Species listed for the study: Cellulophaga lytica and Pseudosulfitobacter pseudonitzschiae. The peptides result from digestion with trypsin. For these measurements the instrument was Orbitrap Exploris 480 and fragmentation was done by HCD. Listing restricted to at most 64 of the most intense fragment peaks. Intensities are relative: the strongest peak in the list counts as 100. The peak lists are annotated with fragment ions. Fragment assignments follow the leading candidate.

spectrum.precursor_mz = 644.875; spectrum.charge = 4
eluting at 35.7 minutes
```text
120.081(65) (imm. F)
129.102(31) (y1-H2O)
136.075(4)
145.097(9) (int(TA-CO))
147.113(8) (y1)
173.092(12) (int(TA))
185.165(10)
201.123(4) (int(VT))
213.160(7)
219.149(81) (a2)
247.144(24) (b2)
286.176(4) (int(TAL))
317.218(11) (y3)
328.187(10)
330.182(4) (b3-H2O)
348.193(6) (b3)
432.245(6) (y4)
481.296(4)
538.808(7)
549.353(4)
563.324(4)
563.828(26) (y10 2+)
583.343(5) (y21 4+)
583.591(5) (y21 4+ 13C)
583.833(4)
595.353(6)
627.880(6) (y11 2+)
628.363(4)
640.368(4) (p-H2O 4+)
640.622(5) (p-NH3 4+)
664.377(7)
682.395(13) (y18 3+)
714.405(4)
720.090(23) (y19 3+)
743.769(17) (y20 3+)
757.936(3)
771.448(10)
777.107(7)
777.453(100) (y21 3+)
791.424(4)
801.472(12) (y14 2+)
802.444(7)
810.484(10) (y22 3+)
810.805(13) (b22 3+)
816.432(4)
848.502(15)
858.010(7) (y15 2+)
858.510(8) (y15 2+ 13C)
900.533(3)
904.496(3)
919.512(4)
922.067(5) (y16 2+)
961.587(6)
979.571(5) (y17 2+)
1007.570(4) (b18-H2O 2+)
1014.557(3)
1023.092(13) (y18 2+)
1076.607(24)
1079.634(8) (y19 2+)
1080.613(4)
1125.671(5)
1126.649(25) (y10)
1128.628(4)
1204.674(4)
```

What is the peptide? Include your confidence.
FVTALSDKLSFLKPEKLNLN(deam)GLK (almost certain, 98%)